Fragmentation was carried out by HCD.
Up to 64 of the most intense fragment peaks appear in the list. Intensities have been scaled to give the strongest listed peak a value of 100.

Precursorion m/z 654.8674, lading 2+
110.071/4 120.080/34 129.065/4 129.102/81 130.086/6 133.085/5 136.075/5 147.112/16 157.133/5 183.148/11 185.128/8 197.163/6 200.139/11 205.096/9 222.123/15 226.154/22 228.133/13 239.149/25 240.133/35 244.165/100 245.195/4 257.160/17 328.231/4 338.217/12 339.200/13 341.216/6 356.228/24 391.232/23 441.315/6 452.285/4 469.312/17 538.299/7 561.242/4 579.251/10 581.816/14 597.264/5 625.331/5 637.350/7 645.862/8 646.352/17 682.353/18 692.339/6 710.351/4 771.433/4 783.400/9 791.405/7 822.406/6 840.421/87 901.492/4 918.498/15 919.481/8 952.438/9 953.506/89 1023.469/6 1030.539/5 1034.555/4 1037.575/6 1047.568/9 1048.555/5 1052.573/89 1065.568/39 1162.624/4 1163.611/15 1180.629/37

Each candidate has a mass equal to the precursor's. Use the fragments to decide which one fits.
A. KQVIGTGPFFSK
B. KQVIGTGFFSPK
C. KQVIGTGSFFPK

The answer is C, KQVIGTGSFFPK. Matched b and y ions: 15 for A, 15 for B and 19 for C.

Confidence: 99%
Identified fragments: 147.112 (y1), 244.165 (y2), 391.232 (y3), 538.299 (y4), 625.331 (y5), 682.353 (y6), 783.400 (y7), 840.421 (y8), 953.506 (y9), 1052.573 (y10), 1180.629 (y11), 257.160 (b2), 356.228 (b3), 469.312 (b4), 771.433 (b8), 918.498 (b9), 1065.568 (b10), 1162.624 (b11), 581.816 (b11 2+), 129.102 (y1-H2O), 130.086 (y1-NH3), 226.154 (y2-H2O), 822.406 (y8-H2O), 1034.555 (y10-H2O), 1163.611 (y11-NH3), 239.149 (b2-H2O), 240.133 (b2-NH3), 338.217 (b3-H2O), 339.200 (b3-NH3), 452.285 (b4-NH3), 328.231 (a3), 441.315 (a4), 1037.575 (a10), 645.862 (prec-H2O 2+), 646.352 (prec-NH3 2+), 200.139 (int. QV-CO), 228.133 (int. QV), 341.216 (int. QVI), 120.080 (immonium F)